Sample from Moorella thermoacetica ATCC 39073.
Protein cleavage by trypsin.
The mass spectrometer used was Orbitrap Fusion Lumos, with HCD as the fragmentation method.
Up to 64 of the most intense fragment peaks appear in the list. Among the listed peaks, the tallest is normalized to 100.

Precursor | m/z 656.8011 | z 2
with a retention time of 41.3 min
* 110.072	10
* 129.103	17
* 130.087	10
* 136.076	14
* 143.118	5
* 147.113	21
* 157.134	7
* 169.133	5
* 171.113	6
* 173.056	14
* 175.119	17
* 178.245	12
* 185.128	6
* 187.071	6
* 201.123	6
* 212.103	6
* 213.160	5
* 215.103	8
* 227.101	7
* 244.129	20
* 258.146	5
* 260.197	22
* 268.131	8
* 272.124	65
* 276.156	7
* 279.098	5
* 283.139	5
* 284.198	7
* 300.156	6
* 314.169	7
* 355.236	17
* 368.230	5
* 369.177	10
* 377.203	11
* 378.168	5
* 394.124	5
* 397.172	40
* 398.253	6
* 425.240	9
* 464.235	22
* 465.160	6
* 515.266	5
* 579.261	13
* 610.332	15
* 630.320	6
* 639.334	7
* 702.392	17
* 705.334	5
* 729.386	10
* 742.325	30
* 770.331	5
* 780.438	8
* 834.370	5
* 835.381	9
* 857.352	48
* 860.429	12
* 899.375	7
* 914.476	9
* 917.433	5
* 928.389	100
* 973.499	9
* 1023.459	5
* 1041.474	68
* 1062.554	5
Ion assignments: y1 = 147.113 | y2 = 276.156 | y3 = 377.203 | y4 = 464.235 | y5 = 579.261 | y6 = 742.325 | y7 = 857.352 | y8 = 928.389 | y9 = 1041.474 | b2 = 173.056 | b3 = 272.124 | y1-H2O = 129.103 | y1-NH3 = 130.087 | y2-H2O = 258.146 | y9-H2O = 1023.459 | a3 = 244.129 | IA-CO internal = 157.134 | IA internal = 185.128 | AD internal = 187.071 | VI internal = 213.160 | DY internal = 279.098 | VIA internal = 284.198 | IAD internal = 300.156 | DYD internal = 394.124 | ADYD internal = 465.160 | Imm-Y = 136.076
Call: DGVIADYDSTEK, 99%
PTMs: none | Chemical formula: C55H85N13O24 | Calculated monoisotopic mass: 1311.5830 Da | Precursor mass error: +3.5 ppm | Explained intensity: 60% | Bond coverage: 10 of 11 | Order not shown by the fragments: D1-G2